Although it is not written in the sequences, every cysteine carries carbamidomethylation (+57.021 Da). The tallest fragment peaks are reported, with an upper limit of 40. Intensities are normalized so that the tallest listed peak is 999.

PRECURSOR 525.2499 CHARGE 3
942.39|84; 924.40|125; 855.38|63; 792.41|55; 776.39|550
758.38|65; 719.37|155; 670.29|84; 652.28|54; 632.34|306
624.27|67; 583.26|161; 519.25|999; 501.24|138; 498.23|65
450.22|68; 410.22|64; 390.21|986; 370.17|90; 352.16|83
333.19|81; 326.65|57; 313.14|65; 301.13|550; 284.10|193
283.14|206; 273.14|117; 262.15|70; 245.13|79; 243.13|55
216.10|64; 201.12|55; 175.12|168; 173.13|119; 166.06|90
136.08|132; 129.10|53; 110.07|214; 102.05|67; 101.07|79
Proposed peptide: YHPGQSQGSLEGASR
Estimated confidence: 0.99
Not ruled out: n/a
Mods: none
Formula: C65H100N22O24
Calculated monoisotopic mass: 1572.7281 Da
Mass error: -0.1 ppm
Bonds covered: 11 of 14
Precursor neutral mass: 1572.728 Da
Residues whose order the peaks leave open: Y1-H2, P3-Q5
Peak annotations:
942.39|84 = unassigned; 924.40|125 = b9-H2O; 855.38|63 = b8; 792.41|55 = unassigned; 776.39|550 = y8
758.38|65 = y8-H2O; 719.37|155 = y7; 670.29|84 = b6; 652.28|54 = b6-H2O; 632.34|306 = y6
624.27|67 = unassigned; 583.26|161 = b5; 519.25|999 = y5; 501.24|138 = y5-H2O; 498.23|65 = internal PGQSQ
450.22|68 = unassigned; 410.22|64 = unassigned; 390.21|986 = y4; 370.17|90 = internal PGQS; 352.16|83 = unassigned
333.19|81 = y3; 326.65|57 = b6-H2O²⁺; 313.14|65 = unassigned; 301.13|550 = b2; 284.10|193 = unassigned
283.14|206 = internal PGQ; 273.14|117 = a2; 262.15|70 = y2; 245.13|79 = y2-NH3; 243.13|55 = internal LE
216.10|64 = internal QS; 201.12|55 = internal SL; 175.12|168 = y1; 173.13|119 = internal SL-CO; 166.06|90 = unassigned
136.08|132 = imm. Y; 129.10|53 = unassigned; 110.07|214 = imm. H; 102.05|67 = imm. E; 101.07|79 = imm. Q

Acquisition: Recorded for this sample: run type: standard. These are HCD spectra. The peptides are synthetic standards.